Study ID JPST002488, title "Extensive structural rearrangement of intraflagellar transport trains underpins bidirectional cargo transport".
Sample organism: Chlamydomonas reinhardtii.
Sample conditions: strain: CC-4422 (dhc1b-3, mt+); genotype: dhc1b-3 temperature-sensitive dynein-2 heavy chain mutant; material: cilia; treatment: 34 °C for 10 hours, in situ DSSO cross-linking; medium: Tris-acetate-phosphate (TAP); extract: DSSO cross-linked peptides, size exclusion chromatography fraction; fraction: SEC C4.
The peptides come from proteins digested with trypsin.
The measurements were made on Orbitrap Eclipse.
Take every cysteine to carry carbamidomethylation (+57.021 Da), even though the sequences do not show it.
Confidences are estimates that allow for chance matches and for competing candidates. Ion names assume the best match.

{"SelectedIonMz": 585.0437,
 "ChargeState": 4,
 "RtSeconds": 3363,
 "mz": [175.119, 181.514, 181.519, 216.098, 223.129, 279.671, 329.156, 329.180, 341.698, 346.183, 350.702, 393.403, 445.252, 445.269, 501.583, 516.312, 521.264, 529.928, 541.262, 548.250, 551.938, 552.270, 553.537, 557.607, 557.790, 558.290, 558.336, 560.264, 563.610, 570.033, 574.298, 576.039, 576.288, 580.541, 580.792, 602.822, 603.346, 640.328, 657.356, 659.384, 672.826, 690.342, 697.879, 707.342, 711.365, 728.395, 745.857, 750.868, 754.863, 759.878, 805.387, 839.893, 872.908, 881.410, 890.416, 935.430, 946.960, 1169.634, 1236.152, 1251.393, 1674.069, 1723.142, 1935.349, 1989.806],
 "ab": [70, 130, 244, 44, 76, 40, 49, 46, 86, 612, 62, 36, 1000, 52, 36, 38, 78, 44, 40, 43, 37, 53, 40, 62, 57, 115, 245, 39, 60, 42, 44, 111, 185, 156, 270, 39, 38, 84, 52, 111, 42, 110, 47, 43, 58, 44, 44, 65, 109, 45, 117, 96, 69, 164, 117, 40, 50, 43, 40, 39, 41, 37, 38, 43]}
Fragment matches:
m/z 175.119: y1 +R
m/z 346.183: y3 +GN
m/z 445.252: y4 +V
m/z 223.129: y4²⁺
m/z 558.336: y5 +L
m/z 279.671: y5²⁺
m/z 659.384: y6 +T
m/z 574.298: y10²⁺
m/z 690.342: y12²⁺ +TM
m/z 754.863: y13²⁺ +E
m/z 805.387: y14²⁺ +T
m/z 216.098: b2 +QS
m/z 558.290: b5 +VKD
m/z 657.356: b6 +V
m/z 329.180: b6²⁺
m/z 728.395: b7 +A
m/z 759.878: b14²⁺
m/z 839.893: b15²⁺ +C
m/z 560.264: b15³⁺
m/z 890.416: b16²⁺ +T
m/z 946.960: b17²⁺ +L
m/z 329.156: y3-NH3
m/z 745.857: y13-H2O²⁺
m/z 541.262: b5-NH3
m/z 640.328: b6-NH3
m/z 711.365: b7-NH3
m/z 521.264: b10-H2O²⁺
m/z 750.868: b14-H2O²⁺
m/z 881.410: b16-H2O²⁺
m/z 580.541: precursor-H2O⁴⁺
m/z 580.792: precursor-NH3⁴⁺
Possible identities: {"QSVKDVATETMKEACTLVGNR": 0.99}
Calculated mass: 2336.1464 Da; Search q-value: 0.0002